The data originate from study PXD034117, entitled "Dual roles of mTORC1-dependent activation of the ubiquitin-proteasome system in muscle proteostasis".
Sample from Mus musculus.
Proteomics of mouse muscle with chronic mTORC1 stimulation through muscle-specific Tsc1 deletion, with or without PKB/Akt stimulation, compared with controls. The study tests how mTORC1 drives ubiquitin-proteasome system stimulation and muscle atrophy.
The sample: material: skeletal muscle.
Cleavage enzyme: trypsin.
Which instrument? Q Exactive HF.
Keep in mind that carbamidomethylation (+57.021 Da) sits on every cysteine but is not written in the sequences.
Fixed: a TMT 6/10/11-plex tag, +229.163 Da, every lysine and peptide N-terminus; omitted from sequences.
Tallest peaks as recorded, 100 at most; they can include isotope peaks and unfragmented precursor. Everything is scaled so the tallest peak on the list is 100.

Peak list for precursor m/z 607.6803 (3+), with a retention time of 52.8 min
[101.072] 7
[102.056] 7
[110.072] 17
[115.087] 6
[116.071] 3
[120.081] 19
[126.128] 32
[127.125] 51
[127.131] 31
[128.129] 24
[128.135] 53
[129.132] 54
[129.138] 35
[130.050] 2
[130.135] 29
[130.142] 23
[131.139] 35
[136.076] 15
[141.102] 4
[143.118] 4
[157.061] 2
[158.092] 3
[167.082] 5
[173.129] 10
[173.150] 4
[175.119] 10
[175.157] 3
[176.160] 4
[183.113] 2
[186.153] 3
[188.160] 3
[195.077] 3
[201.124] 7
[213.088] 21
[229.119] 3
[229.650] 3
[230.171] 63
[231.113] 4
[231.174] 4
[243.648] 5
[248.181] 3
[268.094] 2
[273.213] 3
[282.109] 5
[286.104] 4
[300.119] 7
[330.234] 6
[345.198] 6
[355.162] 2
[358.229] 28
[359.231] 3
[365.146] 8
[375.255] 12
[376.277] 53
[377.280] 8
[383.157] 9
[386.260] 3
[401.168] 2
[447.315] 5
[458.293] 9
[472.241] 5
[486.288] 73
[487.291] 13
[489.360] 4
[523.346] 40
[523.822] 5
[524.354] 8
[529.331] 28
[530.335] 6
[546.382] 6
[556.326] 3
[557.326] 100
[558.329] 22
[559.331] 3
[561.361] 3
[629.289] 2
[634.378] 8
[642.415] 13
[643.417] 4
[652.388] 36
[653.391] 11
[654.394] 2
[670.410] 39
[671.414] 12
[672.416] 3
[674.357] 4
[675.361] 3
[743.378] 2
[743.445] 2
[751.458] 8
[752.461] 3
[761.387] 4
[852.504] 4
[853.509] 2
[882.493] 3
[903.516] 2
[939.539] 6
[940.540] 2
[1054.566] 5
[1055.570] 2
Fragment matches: immonium Q = 101.07, immonium E = 102.06, immonium F = 120.08, tag reporter = 126.13, tag reporter = 127.13, tag reporter = 127.13, tag reporter = 128.13, tag reporter = 128.14, tag reporter = 129.13, tag reporter = 129.14, tag reporter = 130.14, tag reporter = 130.14, tag reporter = 131.14, internal-TV-CO = 173.13, internal-TV-H2O = 183.11, internal-TV = 201.12, internal-PD = 213.09, internal-VE = 229.12, cleaved tag = 230.17, cleaved tag+i = 231.17, internal-PDS-H2O = 282.11, internal-PDS = 300.12, a1 = 330.23, b1 = 358.23, b1+i = 359.23, y1 = 376.28, y1+i = 377.28, internal-PDST = 401.17, a2 = 458.29, b2 = 486.29, b2+i = 487.29, y2 = 523.35, y2+i = 524.35, a3 = 529.33, a3+i = 530.34, b3 = 557.33, b3+i = 558.33, b3+2i = 559.33, y3-H2O = 634.38, a4 = 642.42, a4+i = 643.42, y3 = 652.39, y3+i = 653.39, y3+2i = 654.39, b4 = 670.41, b4+i = 671.41, b4+2i = 672.42, y4 = 751.46, y4+i = 752.46, y5 = 852.50, y5+i = 853.51, b6 = 882.49, y6 = 939.54, y6+i = 940.54, y7 = 1054.57, y7+i = 1055.57
Putative IDs:
* QQAIPDSTVEFK 0.99
Modified residues: only the fixed ones; Molecular formula: C76[13C]8H135N17[15N]2O25; From protein: Titin (Ttn, A2ASS6); Location: 6227-6238; Order taken from the database: none